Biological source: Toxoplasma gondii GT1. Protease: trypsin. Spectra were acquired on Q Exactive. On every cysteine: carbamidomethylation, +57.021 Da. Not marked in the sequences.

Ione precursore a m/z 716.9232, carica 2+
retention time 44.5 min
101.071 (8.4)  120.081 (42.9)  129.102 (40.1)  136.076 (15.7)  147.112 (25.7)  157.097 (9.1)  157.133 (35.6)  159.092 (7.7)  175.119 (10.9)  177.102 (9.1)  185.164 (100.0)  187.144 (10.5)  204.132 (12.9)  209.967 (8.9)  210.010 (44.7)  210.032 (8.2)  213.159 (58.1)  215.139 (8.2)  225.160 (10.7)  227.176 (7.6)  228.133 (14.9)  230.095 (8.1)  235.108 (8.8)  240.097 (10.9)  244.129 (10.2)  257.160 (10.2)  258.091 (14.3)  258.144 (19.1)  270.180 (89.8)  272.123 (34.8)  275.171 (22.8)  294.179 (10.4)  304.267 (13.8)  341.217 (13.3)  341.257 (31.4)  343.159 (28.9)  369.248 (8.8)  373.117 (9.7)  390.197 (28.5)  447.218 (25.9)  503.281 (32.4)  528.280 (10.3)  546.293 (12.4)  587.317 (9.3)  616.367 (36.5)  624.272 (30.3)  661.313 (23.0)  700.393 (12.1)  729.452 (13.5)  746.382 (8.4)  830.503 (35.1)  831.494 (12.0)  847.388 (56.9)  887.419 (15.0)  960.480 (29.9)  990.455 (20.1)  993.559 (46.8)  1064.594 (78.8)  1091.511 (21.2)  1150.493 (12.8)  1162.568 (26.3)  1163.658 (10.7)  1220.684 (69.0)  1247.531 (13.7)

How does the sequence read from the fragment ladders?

Precursor m/z 716.9232, charge 2+, neutral mass 1431.832 Da.

y fragments, read from the C-terminus, starting with one water and one proton (19.018):
y1 147.112: +128.094 = K
y2 275.171: +128.059 = Q
y3 390.197: +115.026 = D
y4 503.281: +113.084 = L/I
y5 616.367: +113.086 = L/I
y6 729.452: +113.085 = L/I
y7 830.503: +101.051 = T
y8 993.559: +163.056 = Y
y9 1064.594: +71.035 = A
y10 1163.658: +99.064 = V
y11 1220.684: +57.026 = G
The last y ion falls 212.16 short of MH+, which corresponds to perhaps L/I + V (order unknown)

Reading from the N-terminal end, the b series starts at a proton (1.007):
b2 213.159: +212.152 = perhaps L/I + V (order unknown)
b3 270.180: +57.021 = G
b4 369.248: +99.068 = V

Result: <212.152>GVAYTLLLDQK, incomplete where a mass is shown. L is written for L/I.

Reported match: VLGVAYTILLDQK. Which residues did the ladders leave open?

- VL: calculated 212.152, observed 212.152
The whole peptide comes to 1431.834 Da, against 1431.832 measured.

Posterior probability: 99%
Ions assigned:
* 185.164 = a2
* 270.180 = b3
* 1064.594 = y9
* 1220.684 = y11
* 213.159 = b2
* 993.559 = y8
* 129.102 = y1-H2O
* 616.367 = y5
* 830.503 = y7
* 503.281 = y4
* 341.257 = a4
* 390.197 = y3
* 147.112 = y1
* 275.171 = y2
* 258.144 = y2-NH3
* 136.076 = Y immonium
* 228.133 = int. GVA
* 729.452 = y6
* 341.217 = int. LGVA
* 1163.658 = y10
* 187.144 = int. TI-CO
* 257.160 = y2-H2O
* 157.097 = int. GV
* 369.248 = b4
* 235.108 = int. AY
* 101.071 = Q immonium
* 215.139 = int. TI
* 227.176 = int. IL
Another precursor seems to contribute: DGVAMLWDVNEGK (2+), giving y2 204.132, b3 272.123, b4 343.159, y4 447.218, y6 661.313, y7 847.388, y8 960.480, y9 1091.511